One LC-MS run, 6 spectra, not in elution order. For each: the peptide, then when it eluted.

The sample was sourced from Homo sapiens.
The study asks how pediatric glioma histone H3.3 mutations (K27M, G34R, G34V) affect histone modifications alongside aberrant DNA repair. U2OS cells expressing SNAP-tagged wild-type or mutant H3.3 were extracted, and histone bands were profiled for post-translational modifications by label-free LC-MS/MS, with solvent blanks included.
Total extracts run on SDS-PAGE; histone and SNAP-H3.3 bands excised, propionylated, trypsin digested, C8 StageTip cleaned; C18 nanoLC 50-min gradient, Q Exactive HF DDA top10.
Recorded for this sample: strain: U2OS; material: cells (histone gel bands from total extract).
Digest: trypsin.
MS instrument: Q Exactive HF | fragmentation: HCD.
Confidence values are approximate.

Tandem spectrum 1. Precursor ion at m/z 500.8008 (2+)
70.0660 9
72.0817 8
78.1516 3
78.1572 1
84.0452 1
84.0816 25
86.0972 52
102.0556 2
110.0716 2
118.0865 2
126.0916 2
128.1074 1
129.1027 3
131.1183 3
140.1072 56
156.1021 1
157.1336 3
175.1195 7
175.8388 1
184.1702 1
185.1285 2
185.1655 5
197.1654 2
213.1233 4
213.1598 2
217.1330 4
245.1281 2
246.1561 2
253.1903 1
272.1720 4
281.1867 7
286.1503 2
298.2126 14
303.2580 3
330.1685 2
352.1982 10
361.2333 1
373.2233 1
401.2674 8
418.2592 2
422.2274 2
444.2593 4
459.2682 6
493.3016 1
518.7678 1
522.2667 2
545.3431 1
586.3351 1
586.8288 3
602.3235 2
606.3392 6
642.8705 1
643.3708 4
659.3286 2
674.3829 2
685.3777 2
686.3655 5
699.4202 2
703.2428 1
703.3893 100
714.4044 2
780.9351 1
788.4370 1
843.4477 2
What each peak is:
175.12  y1 +R
459.27  y4 +GVQ
606.34  y5 +F
703.39  y6 +P
352.20  y6^2
444.26  y7^2 +K[+56.0262]
298.21  b2 +LK[+56.0262]
286.15  y2-17
686.37  y6-17
281.19  b2-17
217.13  int. PF-28
245.13  int. PF
70.07  imm. P
72.08  imm. V
84.05  imm. Q-17
86.10  imm. L/I
Best candidate: LK[+56.0262]PFGVQR
Match probability: 90%
RT: 46.9 min

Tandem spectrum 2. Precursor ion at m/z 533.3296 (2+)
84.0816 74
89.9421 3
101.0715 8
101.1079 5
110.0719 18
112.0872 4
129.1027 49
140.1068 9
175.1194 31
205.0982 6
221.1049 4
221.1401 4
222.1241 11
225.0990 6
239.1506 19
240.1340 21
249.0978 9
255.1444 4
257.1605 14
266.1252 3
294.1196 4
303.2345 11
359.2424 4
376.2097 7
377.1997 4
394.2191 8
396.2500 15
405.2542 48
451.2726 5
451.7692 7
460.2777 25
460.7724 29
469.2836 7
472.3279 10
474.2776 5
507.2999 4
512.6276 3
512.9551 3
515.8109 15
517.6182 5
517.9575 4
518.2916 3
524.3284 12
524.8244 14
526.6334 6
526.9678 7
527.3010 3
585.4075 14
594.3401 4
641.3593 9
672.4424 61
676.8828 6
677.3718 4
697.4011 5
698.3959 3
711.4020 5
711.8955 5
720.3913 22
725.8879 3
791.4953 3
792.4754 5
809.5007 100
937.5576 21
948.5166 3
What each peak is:
175.12  y1 +R
359.24  y2 +K[+56.0262]
472.33  y3 +L
585.41  y4 +L
672.44  y5 +S
809.50  y6 +H
405.25  y6^2
937.56  y7 +Q
469.28  y7^2
257.16  b2 +KQ
394.22  b3 +H
594.34  b5 +SL
791.50  y6-18
792.48  y6-17
396.25  y6-18^2
460.28  y7-18^2
460.77  y7-17^2
239.15  b2-18
240.13  b2-17
376.21  b3-18
377.20  b3-17
101.11  a1
524.33  prec-18^2
524.82  prec-17^2
225.10  int. HS
266.13  int. QH
84.08  imm. K-17
101.07  imm. Q
110.07  imm. H
112.09  imm. R-17
Best candidate: KQHSLLK[+56.0262]R
Match probability: 90%
RT: 34.1 min

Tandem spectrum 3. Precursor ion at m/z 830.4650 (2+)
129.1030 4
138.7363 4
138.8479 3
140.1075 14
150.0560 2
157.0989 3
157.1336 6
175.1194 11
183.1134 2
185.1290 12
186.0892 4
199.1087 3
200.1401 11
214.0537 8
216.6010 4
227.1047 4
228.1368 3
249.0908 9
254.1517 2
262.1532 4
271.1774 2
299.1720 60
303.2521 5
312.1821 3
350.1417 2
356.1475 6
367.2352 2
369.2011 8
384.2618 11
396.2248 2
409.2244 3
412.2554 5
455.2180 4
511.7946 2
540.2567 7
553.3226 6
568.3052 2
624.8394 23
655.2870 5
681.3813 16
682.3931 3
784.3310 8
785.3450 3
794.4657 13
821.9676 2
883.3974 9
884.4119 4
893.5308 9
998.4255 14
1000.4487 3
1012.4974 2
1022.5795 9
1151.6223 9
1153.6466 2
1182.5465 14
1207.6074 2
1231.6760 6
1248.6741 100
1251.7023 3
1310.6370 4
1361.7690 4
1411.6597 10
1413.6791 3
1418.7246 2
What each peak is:
175.12  y1 +R
312.18  y2 +H
369.20  y3 +G
553.32  y4 +K[+56.0262]
681.38  y5 +Q
794.47  y6 +I
893.53  y7 +V
1022.58  y8 +E
511.79  y8^2
1151.62  y9 +E
1248.67  y10 +P
624.84  y10^2
1361.77  y11 +L
185.13  b2 +LA
299.17  b3 +N
412.26  b4 +L
157.13  a2
271.18  a3
384.26  a4
186.09  int. AN
199.11  int. PE-28
200.14  int. NL-28
227.10  int. PE
228.14  int. NL
356.15  int. PEE
396.22  int. ANLP
455.22  int. PEEV
Best candidate: LANLPEEVIQK[+56.0262]GHR
Match probability: 90%
RT: 52.6 min

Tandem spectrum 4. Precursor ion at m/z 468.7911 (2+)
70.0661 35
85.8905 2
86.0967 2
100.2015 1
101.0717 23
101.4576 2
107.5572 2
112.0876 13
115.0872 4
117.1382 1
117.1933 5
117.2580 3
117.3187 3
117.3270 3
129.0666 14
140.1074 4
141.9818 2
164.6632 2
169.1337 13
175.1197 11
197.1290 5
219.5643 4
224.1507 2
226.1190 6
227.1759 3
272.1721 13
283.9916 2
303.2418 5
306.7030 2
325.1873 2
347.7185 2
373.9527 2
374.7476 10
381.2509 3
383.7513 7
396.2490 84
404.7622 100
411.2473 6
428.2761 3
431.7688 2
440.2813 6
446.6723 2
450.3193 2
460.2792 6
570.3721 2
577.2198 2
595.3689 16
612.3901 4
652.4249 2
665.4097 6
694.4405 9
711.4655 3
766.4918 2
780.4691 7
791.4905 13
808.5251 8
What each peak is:
175.12  y1 +R
272.17  y2 +P
428.28  y3 +R
612.39  y4 +K[+56.0262]
306.70  y4^2
711.47  y5 +V
808.53  y6 +P
404.76  y6^2
440.28  y7^2 +A
129.07  b2 +GA
226.12  b3 +P
325.19  b4 +V
665.41  b6 +K[+56.0262]R
411.25  y3-17
595.37  y4-17
694.44  y5-17
347.72  y5-17^2
791.49  y6-17
396.25  y6-17^2
431.77  y7-17^2
101.07  a2
460.28  prec-17^2
169.13  int. PV-28
197.13  int. PV
381.25  int. PVK[+56.0262]
70.07  imm. P
112.09  imm. R-17
Best candidate: GAPVK[+56.0262]RPR
Match probability: 90%
RT: 28.9 min

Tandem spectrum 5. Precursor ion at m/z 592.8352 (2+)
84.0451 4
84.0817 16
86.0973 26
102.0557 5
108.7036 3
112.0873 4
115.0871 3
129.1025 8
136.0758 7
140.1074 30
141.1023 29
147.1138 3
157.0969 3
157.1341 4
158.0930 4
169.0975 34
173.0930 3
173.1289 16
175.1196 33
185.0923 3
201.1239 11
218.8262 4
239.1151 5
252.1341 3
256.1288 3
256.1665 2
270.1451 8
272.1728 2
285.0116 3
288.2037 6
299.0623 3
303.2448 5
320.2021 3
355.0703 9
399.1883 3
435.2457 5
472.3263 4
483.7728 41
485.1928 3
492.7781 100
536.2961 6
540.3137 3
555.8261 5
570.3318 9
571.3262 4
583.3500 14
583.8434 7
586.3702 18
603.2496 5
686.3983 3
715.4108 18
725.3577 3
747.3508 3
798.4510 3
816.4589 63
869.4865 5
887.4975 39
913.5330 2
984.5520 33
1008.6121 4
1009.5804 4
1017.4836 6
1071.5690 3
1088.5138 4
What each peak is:
175.12  y1 +R
288.20  y2 +L
472.33  y3 +K[+56.0262]
586.37  y4 +N
715.41  y5 +E
816.46  y6 +T
887.50  y7 +A
984.55  y8 +P
492.78  y8^2
536.30  y9^2 +S
201.12  b2 +LS
158.09  y1-17
798.45  y6-18
869.49  y7-18
435.25  y7-18^2
483.77  y8-18^2
173.13  a2
141.10  int. PA-28
157.10  int. SP-28
169.10  int. PA
173.09  int. AT
185.09  int. SP
252.13  int. PAT-18
256.13  int. SPA
270.15  int. PAT
399.19  int. PATE
84.05  imm. E-18
86.10  imm. L/I
102.06  imm. E
112.09  imm. R-17
Best candidate: LSPATENK[+56.0262]LR
Match probability: 90%
RT: 42.0 min

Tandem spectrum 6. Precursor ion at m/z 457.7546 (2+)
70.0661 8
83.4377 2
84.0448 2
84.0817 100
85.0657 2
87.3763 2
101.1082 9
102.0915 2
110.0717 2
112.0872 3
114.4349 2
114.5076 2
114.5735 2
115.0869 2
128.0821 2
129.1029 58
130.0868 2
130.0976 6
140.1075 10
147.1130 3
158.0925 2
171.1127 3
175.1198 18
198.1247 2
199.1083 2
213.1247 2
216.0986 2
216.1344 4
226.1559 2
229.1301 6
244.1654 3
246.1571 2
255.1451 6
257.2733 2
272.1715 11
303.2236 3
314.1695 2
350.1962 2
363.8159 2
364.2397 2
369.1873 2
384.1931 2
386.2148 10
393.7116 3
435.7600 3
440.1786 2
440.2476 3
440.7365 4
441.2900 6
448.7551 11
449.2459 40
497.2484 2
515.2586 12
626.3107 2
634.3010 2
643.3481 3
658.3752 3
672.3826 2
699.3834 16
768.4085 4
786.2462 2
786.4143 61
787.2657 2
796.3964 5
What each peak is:
175.12  y1 +R
272.17  y2 +P
386.21  y3 +N
515.26  y4 +E
699.38  y5 +K[+56.0262]
350.20  y5^2
786.41  y6 +S
393.71  y6^2
216.13  b2 +KS
643.35  b5 +K[+56.0262]EN
158.09  y1-17
255.15  y2-17
369.19  y3-17
497.25  y4-18
768.41  y6-18
198.12  b2-18
199.11  b2-17
626.31  b5-17
101.11  a1
448.76  prec-18^2
449.25  prec-17^2
70.07  imm. P
84.04  imm. E-18
84.08  imm. K-17
112.09  imm. R-17
Best candidate: KSK[+56.0262]ENPR
Match probability: 90%
RT: 24.1 min